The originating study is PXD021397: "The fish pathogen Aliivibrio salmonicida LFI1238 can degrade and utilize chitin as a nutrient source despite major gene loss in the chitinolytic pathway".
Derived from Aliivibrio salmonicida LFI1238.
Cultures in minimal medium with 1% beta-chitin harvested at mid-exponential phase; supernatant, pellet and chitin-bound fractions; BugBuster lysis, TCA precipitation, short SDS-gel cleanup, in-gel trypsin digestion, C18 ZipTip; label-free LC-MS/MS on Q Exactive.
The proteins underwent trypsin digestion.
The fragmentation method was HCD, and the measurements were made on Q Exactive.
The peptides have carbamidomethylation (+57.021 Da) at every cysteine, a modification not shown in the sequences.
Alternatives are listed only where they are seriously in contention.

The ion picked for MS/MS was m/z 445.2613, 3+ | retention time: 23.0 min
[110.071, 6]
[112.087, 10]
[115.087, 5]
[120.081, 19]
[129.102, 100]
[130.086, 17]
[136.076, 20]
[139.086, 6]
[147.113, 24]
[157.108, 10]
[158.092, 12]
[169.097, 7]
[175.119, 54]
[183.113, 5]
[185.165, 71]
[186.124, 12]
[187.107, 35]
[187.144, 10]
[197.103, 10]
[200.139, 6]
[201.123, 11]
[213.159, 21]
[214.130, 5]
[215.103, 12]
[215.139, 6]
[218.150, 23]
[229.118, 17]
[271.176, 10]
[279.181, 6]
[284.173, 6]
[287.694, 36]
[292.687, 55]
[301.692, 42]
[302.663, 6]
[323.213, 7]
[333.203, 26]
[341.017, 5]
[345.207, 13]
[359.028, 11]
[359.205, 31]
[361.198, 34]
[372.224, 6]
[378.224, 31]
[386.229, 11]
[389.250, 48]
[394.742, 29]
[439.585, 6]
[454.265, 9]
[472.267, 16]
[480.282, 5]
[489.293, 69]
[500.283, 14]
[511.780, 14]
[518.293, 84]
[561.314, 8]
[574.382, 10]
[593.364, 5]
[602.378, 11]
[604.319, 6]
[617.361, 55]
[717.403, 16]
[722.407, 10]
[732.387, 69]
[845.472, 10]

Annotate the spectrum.
175.119 y1+ +R, 389.250 y3+ +TL, 518.293 y4+ +E, 617.361 y5+ +V, 732.387 y6+ +D, 845.472 y7+ +L, 214.130 b2+ +RG, 361.198 b3+ +F, 489.293 b4+ +K, 602.378 b5+ +L, 301.692 b5++, 717.403 b6+ +D, 359.205 b6++, 157.108 y1-H2O+, 158.092 y1-NH3+, 271.176 y2-NH3+, 372.224 y3-NH3+, 186.124 y3-H2O++, 500.283 y4-H2O+, 197.103 b2-NH3+, 472.267 b4-NH3+, 292.687 b5-H2O++, 333.203 a3+, 574.382 a5+, 439.585 precursor-NH3+++, 187.107 internal DV-CO, 187.144 internal TL-CO, 201.123 internal LD-CO, 215.103 internal DV, 215.139 internal TL, 229.118 internal LD, 112.087 imm. R-NH3, 120.081 imm. F

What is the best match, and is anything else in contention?
- RGFKLDVETLR, strong, 90%

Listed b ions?
b2, b3, b4, b5 and b6.